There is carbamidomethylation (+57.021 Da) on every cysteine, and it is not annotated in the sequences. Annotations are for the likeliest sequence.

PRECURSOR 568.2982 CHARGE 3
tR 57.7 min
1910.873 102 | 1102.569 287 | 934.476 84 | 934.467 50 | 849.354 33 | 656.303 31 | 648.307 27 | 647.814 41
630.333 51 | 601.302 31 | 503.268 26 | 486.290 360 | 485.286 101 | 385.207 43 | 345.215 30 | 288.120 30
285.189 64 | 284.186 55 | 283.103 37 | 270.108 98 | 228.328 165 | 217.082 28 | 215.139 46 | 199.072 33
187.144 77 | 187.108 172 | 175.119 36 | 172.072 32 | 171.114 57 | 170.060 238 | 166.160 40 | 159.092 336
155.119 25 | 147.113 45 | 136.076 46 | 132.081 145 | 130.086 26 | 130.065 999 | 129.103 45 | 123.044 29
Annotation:
  147.11 y1
  601.30 y5
  934.48 y8
  503.27 y9++
  215.14 b2
  1102.57 b11
  129.10 y1-H2O
  130.09 y1-NH3
  187.14 a2
  136.08 imm. Y
Top candidate: ITDTAVPAPHVYGAYK (confidence 90%)
Modified residues: none
Chemical formula: C79H119N19O23
Mass error: +0.1 ppm
Matched intensity: 17%
Bonds covered: 5 of 15
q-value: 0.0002
Organism: Kingella kingae
Order not fixed by the main ion series: I1-T2, D3-P7, P9-V11, Y12-Y15

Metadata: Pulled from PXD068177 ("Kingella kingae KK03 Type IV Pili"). Sample organism: Kingella kingae PYKK081. The sample: strain: KK03; genotype: wild type; material: purified type IV pili; medium: chocolate agar. Digestion enzyme: trypsin. Acquired on Orbitrap Exploris 480.